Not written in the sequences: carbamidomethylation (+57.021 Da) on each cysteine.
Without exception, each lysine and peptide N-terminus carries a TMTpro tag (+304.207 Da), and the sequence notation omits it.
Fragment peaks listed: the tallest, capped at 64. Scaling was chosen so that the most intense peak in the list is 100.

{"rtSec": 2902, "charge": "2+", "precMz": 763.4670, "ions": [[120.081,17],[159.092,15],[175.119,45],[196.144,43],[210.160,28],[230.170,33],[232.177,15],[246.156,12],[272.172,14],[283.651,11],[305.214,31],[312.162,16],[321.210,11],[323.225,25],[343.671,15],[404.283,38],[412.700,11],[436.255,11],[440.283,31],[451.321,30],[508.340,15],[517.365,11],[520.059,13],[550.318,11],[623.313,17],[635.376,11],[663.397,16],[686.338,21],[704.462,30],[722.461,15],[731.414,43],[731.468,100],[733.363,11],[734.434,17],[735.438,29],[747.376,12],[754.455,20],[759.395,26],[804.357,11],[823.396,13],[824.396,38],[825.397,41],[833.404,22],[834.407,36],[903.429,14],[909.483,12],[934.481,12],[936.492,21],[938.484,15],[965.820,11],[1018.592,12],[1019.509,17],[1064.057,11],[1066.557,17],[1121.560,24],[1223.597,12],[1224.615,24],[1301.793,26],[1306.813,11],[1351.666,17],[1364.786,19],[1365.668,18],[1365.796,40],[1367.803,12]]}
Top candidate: VLM[Oxidation]ASPVGK
Estimated confidence: strong
Precursor mass error: -0.0 ppm; Explained intensity: 23%; Bond coverage: 6 of 8; Precursor neutral mass: 1524.919 Da
Fragment matches: tag ion 305.214 | b1 404.283 | y1 451.321 | y2 508.340 | b2 517.365 | y4 704.462 | prec-64^2 731.468 | b4 735.438 | prec-18^2 754.455 | b7 1018.592

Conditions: This one is from Mus musculus. Recorded for this sample: extract: streptavidin-enriched biotinylated proteins; fraction: fraction 10. Proteolysis was carried out with trypsin. Fragmentation mode: HCD.